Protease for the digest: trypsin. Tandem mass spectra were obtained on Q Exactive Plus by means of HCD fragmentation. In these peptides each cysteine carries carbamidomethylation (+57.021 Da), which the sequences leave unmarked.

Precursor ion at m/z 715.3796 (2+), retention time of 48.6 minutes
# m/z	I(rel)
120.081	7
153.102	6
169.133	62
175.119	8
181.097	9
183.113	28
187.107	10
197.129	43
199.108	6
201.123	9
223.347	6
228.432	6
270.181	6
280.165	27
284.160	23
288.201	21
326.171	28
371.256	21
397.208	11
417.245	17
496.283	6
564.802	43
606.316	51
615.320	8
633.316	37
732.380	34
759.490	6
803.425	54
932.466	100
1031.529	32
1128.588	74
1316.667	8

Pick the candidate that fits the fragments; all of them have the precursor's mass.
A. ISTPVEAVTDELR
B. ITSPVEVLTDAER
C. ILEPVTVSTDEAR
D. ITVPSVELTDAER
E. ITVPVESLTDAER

Option A.

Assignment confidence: 0.99
Matched peaks: 175.119 [y1], 288.201 [y2], 417.245 [y3], 633.316 [y5], 732.380 [y6], 803.425 [y7], 932.466 [y8], 1031.529 [y9], 1128.588 [y10], 564.802 [y10(2+)], 615.320 [y11(2+)], 1316.667 [y12], 201.123 [b2], 606.316 [y11-H2O(2+)], 183.113 [b2-H2O], 284.160 [b3-H2O], 169.133 [PV-CO internal], 181.097 [TP-H2O internal], 197.129 [PV internal], 199.108 [TP internal], 326.171 [PVE internal], 397.208 [PVEA internal]